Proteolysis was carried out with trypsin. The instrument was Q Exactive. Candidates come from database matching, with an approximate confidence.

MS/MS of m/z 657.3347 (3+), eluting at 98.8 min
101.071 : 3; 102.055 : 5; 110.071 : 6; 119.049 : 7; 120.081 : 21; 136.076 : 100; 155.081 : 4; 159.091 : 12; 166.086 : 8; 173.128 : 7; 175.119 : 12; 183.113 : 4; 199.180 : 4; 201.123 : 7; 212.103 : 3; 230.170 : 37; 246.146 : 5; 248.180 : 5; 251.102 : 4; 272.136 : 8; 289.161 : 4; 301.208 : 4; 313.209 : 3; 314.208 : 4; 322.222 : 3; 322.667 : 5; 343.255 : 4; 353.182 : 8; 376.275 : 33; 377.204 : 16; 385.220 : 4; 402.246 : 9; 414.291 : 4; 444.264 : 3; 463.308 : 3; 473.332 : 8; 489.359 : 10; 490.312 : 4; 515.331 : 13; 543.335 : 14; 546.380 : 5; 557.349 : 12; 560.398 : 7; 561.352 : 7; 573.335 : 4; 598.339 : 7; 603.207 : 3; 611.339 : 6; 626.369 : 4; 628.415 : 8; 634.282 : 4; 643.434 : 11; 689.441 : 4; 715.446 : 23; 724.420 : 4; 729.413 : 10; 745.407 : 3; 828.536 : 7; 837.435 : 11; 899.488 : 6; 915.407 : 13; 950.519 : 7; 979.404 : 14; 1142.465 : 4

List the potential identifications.
[+229.1629]-M[+15.9949]PC[+57.0215]TEDYLSLILNR (99%)

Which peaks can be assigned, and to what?
imm E (102.06), imm Y (136.08), y1 (175.12), cleaved tag (230.17), y2-NH3 (272.14), y2 (289.16), int LSL (314.21), b1 (377.20), y3-NH3 (385.22), y3 (402.25), y4 (515.33), int PC[+57.0215]TED (603.21), y5 (628.42), b3 (634.28), y6 (715.45), y7 (828.54), b6-CH4SO (915.41), b6 (979.40), b7 (1142.47)
Likely co-fragmented peptide: [+229.1629]-ALEWLGSIDTGGNTGYNPGLK[+229.1629], charge 4, m/z 656.10; its peaks: y1 (376.28), b2 (414.29), y2 (489.36), b3 (543.34), y3 (546.38), y4 (643.43), b4 (729.41)